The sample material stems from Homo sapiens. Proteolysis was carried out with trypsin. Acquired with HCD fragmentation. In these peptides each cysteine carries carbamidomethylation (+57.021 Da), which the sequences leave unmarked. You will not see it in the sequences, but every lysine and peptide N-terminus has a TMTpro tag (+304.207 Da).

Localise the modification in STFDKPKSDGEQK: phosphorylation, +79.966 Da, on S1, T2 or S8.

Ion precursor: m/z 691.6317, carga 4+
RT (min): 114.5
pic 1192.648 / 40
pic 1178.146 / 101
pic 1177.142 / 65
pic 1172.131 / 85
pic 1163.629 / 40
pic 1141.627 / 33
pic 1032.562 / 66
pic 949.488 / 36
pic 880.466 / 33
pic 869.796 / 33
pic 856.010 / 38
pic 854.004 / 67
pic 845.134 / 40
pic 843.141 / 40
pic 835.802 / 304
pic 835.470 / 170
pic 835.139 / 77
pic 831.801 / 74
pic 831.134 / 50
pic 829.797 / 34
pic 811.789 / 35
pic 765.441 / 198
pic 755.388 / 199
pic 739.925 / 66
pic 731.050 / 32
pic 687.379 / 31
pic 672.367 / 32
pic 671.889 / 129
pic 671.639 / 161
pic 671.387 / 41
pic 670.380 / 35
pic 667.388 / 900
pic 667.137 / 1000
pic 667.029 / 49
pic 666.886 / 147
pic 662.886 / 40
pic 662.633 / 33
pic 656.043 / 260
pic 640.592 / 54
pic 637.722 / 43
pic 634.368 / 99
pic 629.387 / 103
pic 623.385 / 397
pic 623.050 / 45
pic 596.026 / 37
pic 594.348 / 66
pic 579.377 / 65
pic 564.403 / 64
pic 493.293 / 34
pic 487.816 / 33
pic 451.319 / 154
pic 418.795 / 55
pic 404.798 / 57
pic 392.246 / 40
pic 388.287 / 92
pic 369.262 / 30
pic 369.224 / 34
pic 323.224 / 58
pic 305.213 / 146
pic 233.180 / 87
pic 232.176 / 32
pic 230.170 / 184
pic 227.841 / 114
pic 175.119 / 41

Result: site S8, STFDKPKS(+79.97)DGEQK. S8 fits b5++ at 594.348, y9+++ at 670.380 and b4 at 755.388; the alternative, T2, fails to. A fit to b1 at 392.246, b5++ at 594.348 and b4 at 755.388 is obtained with S8 and not with S1.

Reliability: confident
Explained peaks:
- p-H3PO4++++, 667.137
- p-H3PO4++++ isotope, 667.388
- b4, 755.388
- y4, 765.441
- y1, 451.319
- intact tag, 305.213
- y8-H3PO4++, 739.925
- b5++, 594.348
- y2, 579.377
- b9+++, 667.029
- b1, 392.246
- y6-H3PO4, 949.488
- y9+++, 670.380
- b2, 493.293
- y5, 880.466
- p-NH3++++, 687.379